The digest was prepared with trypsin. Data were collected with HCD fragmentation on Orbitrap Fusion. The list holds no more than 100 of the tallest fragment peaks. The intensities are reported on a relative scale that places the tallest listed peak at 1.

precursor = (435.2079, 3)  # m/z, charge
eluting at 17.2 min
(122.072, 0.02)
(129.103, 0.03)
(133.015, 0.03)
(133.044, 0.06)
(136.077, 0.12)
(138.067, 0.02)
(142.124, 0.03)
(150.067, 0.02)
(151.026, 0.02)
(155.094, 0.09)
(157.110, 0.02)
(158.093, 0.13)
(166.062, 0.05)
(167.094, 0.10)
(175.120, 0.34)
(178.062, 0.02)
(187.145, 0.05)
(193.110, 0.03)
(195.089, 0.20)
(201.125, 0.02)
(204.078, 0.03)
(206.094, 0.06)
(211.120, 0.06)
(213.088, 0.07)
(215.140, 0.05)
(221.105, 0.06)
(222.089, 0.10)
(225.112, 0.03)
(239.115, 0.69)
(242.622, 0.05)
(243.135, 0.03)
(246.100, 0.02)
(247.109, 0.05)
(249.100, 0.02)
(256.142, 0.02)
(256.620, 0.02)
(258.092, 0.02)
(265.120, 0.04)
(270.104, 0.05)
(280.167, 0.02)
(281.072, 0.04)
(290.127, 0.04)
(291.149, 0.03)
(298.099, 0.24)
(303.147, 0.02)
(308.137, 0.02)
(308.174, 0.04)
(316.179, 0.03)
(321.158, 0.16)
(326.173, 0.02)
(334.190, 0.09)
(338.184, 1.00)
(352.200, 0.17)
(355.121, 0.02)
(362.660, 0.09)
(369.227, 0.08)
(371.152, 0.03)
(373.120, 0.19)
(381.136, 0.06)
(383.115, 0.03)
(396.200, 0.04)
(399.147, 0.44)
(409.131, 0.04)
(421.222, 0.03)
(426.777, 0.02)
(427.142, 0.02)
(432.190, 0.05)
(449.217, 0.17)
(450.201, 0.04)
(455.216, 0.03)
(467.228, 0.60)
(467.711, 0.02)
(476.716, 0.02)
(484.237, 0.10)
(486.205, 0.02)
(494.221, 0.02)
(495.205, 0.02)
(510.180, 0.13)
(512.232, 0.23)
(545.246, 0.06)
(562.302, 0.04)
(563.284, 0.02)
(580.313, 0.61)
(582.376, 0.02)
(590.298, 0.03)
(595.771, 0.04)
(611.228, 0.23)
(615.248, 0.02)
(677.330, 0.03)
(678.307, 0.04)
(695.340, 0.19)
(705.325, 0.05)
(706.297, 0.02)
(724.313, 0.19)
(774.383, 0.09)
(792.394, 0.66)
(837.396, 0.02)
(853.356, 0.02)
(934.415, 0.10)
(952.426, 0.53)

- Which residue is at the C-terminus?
  Arginine (R)

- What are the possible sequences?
  ITHC(cam)PDLEYR
Estimated confidence: very high
Other possibilities: nothing close

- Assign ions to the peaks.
    175.120 y1
  338.184 y2
  467.228 y3
  580.313 y4
  695.340 y5
  792.394 y6
  952.426 y7
  476.716 y7 2+
  545.246 y8 2+
  595.771 y9 2+
  215.140 b2
  352.200 b3
  512.232 b4
  256.620 b4 2+
  724.313 b6
  362.660 b6 2+
  837.396 b7
  157.110 y1-H2O
  158.093 y1-NH3
  321.158 y2-NH3
  449.217 y3-H2O
  450.201 y3-NH3
  225.112 y3-H2O 2+
  562.302 y4-H2O
  563.284 y4-NH3
  677.330 y5-H2O
  678.307 y5-NH3
  774.383 y6-H2O
  934.415 y7-H2O
  467.711 y7-H2O 2+
  334.190 b3-H2O
  494.221 b4-H2O
  706.297 b6-H2O
  187.145 a2
  484.237 a4
  211.120 internal-TH-CO
  213.088 internal-PD
  221.105 internal-TH-H2O
  239.115 internal-TH
  243.135 internal-LE
  258.092 internal-C(cam)P
  270.104 internal-HC(cam)-CO
  298.099 internal-HC(cam)
  326.173 internal-PDL
  373.120 internal-C(cam)PD
  381.136 internal-THC(cam)-H2O
  399.147 internal-THC(cam)
  455.216 internal-PDLE
  486.205 internal-C(cam)PDL
  510.180 internal-HC(cam)PD
  133.044 imm(C(cam))
  136.077 imm(Y)